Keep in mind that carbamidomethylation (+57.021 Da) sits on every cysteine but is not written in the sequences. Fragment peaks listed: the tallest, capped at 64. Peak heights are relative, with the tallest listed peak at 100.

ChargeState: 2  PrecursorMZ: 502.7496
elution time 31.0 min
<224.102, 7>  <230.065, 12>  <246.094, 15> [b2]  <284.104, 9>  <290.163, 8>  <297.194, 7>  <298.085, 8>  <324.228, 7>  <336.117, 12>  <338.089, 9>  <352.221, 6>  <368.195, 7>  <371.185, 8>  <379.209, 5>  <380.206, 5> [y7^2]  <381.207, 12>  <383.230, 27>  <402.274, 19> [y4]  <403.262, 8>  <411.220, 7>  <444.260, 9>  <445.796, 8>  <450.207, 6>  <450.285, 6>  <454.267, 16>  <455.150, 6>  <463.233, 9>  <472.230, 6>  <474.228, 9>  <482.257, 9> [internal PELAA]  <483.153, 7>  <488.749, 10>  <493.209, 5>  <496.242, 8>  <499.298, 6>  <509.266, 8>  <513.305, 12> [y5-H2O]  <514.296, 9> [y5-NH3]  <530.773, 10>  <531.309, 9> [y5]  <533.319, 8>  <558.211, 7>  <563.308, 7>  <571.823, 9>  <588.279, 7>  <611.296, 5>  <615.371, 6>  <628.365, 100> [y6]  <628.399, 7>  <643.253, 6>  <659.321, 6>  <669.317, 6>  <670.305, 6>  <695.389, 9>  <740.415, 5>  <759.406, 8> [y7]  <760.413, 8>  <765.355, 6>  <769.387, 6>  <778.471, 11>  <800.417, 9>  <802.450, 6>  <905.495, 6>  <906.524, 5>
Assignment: MNMPELAAK
Match confidence: very high
Runners-up: nothing close
PTMs: none | Calculated monoisotopic mass: 1003.4831 Da | Error: +1.6 ppm | Backbone bonds with an ion: 4 of 8 | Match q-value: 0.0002 | Neutral mass: 1003.485 Da

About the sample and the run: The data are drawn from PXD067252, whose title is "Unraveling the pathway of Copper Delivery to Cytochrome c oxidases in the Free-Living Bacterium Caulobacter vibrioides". Organism of origin: Caulobacter vibrioides NA1000. Sample conditions: strain: NA1000; material: whole cells. Enzymatic digestion was performed using trypsin. Instrument for these spectra: timsTOF Pro.